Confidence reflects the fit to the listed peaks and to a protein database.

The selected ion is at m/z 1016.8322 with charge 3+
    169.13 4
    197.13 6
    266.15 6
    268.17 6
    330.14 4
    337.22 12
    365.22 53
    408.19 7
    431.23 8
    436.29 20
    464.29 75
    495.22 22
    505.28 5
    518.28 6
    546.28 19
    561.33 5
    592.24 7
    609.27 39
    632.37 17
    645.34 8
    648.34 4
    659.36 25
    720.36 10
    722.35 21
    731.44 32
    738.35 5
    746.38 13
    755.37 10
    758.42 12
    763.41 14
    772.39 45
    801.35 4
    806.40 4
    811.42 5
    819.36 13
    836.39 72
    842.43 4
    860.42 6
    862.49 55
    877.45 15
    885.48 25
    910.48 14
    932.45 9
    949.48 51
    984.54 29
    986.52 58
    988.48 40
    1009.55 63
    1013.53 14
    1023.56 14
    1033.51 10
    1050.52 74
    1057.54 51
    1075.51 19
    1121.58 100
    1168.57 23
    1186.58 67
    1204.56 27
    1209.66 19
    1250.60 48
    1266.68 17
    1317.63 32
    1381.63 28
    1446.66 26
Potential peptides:
* VPPAVPGIMFLSGGQSEMEATLNLNSM[Oxidation]NK (99%)
PTMs: oxidation on M27
Theoretical neutral mass: 3047.4766 Da
Precursor mass error: -0.6 ppm
Cleavages seen: 17 of 28
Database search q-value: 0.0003
Order not fixed by the main ion series: V1-P2, P3-A4, P6-I8, L11-S12, G14-E17, E19-A20, M27-K29
Fragment ions: {"a2": 169.13, "b2": 197.13, "int PPA": 266.15, "int PAV": 268.17, "int SGGQ": 330.14, "a4": 337.22, "b4": 365.22, "y3": 408.19, "y4-CH4SO": 431.23, "a5": 436.29, "b5": 464.29, "y4": 495.22, "int PGIMF": 546.28, "y5-NH3": 592.24, "y5": 609.27, "int PGIMFL": 659.36, "y6": 722.35, "b8": 731.44, "y7-CH4SO": 772.39, "y7-NH3": 819.36, "y7": 836.39, "b9": 862.49, "y8-CH4SO": 885.48, "y8-NH3": 932.45, "y8": 949.48, "y9-CH4SO": 986.52, "b10": 1009.55, "y9-NH3": 1033.51, "y9": 1050.52, "b12": 1209.66, "y11": 1250.60, "b13": 1266.68, "y12": 1381.63}

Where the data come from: The sample was taken from Polytomella sp. SAG 198.80. Sample details: strain: SAG 198.80; material: cells; medium: HBP medium with butyrate (1 gC/L); time: exponential growth phase. For digestion, trypsin was used. The mass spectrometer was Q Exactive HF.